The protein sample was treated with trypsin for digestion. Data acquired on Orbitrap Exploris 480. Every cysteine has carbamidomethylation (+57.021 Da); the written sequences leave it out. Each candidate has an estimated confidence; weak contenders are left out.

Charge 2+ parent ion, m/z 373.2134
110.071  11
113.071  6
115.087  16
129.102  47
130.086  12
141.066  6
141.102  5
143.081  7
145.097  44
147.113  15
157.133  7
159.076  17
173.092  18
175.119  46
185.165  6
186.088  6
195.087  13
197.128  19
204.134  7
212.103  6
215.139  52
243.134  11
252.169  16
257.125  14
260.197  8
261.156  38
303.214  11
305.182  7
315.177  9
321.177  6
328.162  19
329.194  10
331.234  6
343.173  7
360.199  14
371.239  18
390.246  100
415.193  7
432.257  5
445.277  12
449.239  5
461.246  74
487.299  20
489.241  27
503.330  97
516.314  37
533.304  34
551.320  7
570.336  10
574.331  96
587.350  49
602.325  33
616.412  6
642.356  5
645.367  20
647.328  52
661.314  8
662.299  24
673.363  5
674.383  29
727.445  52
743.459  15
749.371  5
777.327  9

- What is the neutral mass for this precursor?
  744.412 Da = 2 × (m/z − 1.00728).

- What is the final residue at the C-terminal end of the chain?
  Lysine (K).

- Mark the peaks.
  147.11 y1 +K, 260.20 y2 +I, 331.23 y3 +A, 445.28 y4 +N, 516.31 y5 +A, 587.35 y6 +A, 674.38 y7 +S, 159.08 b2 +AS, 415.19 b5 +AAN, 129.10 y1-H2O, 130.09 y1-NH3, 141.07 b2-H2O, 212.10 b3-H2O

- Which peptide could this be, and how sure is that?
  * ASAANAIK (high)